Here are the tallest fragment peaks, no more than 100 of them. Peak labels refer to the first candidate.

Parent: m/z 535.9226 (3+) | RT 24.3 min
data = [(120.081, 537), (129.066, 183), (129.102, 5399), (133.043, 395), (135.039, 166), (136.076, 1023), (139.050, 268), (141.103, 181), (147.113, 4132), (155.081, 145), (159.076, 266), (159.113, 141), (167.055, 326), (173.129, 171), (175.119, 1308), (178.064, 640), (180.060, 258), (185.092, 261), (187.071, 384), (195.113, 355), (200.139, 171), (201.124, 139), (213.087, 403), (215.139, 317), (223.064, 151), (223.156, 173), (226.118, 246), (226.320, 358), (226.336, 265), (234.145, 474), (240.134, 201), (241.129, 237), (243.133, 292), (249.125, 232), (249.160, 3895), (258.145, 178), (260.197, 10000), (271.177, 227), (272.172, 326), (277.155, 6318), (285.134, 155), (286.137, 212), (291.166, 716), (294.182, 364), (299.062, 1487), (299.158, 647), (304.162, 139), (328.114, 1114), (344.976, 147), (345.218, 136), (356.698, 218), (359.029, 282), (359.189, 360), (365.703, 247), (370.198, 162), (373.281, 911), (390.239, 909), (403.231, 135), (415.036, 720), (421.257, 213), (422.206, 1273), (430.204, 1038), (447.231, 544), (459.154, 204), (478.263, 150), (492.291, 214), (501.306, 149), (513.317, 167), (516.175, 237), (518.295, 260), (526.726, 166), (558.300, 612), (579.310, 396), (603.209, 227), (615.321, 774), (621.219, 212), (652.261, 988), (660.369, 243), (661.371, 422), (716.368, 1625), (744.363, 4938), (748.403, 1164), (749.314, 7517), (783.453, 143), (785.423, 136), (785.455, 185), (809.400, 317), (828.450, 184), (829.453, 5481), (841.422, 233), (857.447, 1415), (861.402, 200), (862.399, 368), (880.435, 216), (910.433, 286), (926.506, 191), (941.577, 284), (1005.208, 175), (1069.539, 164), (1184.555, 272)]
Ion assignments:
* 147.113 = y1 +K
* 234.145 = y2 +S
* 291.166 = y3 +G
* 422.206 = y4 +M
* 652.261 = y6 +DD
* 749.314 = y7 +P
* 862.399 = y8 +I
* 430.204 = b4
* 558.300 = b5 +K
* 615.321 = b6 +G
* 744.363 = b7 +E
* 857.447 = b8 +I
* 1184.555 = b11 +PDD
* 129.102 = y1-H2O
* 241.129 = b2-NH3
* 299.158 = b6-H2O++
* 716.368 = a7
* 829.453 = a8
* 328.114 = internal-PDD
* 459.154 = internal-PDDM
* 516.175 = internal-PDDMG
* 603.209 = internal-PDDMGS
Peptide: TRGDKGEIPDDMGSK [0.99]
Modified residues: none
Monoisotopic mass: 1604.7464 Da
Explained intensity: 47%
Bonds covered: 10 of 14
From protein: Disks large homolog 1 (Dlg1, Q62696)
Protein positions: 663-677
Measured neutral mass: 1604.746 Da

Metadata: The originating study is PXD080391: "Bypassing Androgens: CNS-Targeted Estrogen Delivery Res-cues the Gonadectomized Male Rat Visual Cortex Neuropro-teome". The origin of the sample is Rattus norvegicus. Visual cortex homogenized in 8 M urea, reduced, alkylated, trypsin digested, C18 cleanup; nanoLC on PepMap Neo C18 with Orbitrap Exploris 480, positive mode, DDA (90 min gradient) and DIA (60 min, variable 8 m/z windows). Sample details: strain: Brown Norway; material: visual cortex; treatment: orchiectomy. The proteins were cleaved with trypsin. The instrument was Orbitrap Exploris 480.